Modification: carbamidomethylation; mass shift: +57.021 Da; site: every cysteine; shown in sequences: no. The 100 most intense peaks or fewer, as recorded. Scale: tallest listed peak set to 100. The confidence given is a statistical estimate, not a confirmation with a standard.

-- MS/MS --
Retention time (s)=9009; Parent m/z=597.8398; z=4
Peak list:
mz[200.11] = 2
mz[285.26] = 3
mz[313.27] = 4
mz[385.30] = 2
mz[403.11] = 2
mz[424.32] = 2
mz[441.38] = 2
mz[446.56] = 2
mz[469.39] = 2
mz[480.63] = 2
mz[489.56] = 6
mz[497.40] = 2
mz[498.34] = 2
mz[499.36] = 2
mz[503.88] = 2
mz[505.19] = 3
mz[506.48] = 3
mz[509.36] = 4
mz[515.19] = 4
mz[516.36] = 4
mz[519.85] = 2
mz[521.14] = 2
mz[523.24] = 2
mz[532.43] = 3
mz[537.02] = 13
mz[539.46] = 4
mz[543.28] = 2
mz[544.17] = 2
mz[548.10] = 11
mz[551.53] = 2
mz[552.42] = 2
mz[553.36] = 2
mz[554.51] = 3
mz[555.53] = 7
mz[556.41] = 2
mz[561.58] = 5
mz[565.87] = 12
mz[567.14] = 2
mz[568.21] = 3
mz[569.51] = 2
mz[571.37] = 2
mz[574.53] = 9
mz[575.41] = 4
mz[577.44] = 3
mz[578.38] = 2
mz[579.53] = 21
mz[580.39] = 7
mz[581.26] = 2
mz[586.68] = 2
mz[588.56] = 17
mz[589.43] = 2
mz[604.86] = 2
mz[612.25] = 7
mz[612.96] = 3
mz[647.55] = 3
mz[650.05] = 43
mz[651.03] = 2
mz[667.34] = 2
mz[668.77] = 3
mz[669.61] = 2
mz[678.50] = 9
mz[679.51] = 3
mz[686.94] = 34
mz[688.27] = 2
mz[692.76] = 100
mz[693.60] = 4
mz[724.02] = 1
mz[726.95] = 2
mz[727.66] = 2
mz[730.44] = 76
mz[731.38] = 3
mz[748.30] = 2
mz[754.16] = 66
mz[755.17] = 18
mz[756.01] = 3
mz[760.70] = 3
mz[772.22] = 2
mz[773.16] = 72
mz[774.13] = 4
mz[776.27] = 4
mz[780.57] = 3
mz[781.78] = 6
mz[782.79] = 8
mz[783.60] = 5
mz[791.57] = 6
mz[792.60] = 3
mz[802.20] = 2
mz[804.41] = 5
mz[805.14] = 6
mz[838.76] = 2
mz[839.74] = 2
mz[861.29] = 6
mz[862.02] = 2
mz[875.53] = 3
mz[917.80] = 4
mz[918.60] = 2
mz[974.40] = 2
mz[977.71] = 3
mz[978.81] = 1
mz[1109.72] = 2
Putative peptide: AGALQLLLVGDKVPHDLDMLLR selected as M+1
Confidence in the match: 0.90
Formula: C107H183N29O30S; Theoretical neutral mass: 2386.3406 Da; Share of listed intensity explained: 53%; Protein: Phospholipid transfer protein (PLTP, P55058); Protein's organism: Homo sapiens; Observed mass: 2387.330 Da (M+1 peak); Order not fixed by the main ion series: V9-H15, D16-D18, M19-R22
Assigned peaks:
200.11	b3
313.27	b4
441.38	b5
532.43	y4
537.02	y14+++
574.53	y15+++
650.05	y17+++
692.76	y18+++
730.44	y19+++
754.16	y20+++
773.16	y21+++
780.57	b8
804.41	y14++
875.53	y7

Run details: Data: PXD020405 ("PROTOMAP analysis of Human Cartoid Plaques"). Taxonomy: Homo sapiens. The proteins underwent trypsin digestion. Fragment ions were generated by CID. Low-resolution MS/MS; allow 0.5 m/z on fragment masses.